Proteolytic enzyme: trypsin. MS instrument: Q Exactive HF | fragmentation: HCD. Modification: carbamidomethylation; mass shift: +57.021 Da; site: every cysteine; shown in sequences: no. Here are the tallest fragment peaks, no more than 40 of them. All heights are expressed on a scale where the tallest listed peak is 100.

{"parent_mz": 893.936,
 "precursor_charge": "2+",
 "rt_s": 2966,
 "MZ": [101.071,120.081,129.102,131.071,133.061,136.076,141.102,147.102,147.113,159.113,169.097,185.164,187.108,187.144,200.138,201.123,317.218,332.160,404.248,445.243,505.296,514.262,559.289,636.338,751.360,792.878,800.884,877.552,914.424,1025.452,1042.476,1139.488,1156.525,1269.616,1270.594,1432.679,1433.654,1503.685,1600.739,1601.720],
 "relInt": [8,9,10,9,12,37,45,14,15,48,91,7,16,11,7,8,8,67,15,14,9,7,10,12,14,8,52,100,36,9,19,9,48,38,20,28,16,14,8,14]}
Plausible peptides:
  SVPAYLNQYDMTSGLK 99%
PTMs: none; Theoretical neutral mass: 1785.8607 Da; Matched intensity: 69%; Cleavages seen: 13 of 15; Precursor neutral mass: 1785.857 Da
Peaks accounted for: b2-H2O = 169.097 | int. PAY = 332.160 | y14^2+ = 800.884 | y10 = 1156.525 | a2 = 159.113 | y11 = 1269.616 | immonium Y = 136.076 | y8 = 914.424 | y12 = 1432.679 | y9 = 1042.476 | b2 = 187.108 | y1 = 147.113 | y4 = 404.248 | y13 = 1503.685 | y7 = 751.360 | int. PAYL = 445.243 | y6 = 636.338 | int. PAYLN = 559.289 | y1-H2O = 129.102 | y5 = 505.296 | y9-NH3 = 1025.452 | y10-NH3 = 1139.488 | y3 = 317.218 | y14 = 1600.739 | immonium Q = 101.071